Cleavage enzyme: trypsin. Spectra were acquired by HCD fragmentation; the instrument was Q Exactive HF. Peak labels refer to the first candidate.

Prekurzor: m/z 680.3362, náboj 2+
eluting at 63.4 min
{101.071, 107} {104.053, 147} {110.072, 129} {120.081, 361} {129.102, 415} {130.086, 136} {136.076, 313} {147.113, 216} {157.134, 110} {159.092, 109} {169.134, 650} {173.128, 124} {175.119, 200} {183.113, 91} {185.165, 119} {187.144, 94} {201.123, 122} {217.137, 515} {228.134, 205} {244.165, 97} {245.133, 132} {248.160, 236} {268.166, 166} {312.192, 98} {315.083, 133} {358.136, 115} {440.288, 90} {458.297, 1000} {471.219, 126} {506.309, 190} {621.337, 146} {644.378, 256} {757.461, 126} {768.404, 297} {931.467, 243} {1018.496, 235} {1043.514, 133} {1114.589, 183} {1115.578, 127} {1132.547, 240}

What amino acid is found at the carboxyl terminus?
That is arginine (R).

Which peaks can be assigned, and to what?
- 175.119: y1
- 506.309: y4
- 621.337: y5
- 768.404: y6
- 931.467: y7
- 1018.496: y8
- 1132.547: y9
- 228.134: b2
- 120.081: Imm-F
- 136.076: Imm-Y

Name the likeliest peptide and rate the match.
- INNSYFDAFIR | 99%
Probably mixed in: LMDNQLWPLTK (2+), giving y1 147.113, b2 245.133, y2 248.160, y4 458.297, y5 644.378, y6 757.461, y9 1114.589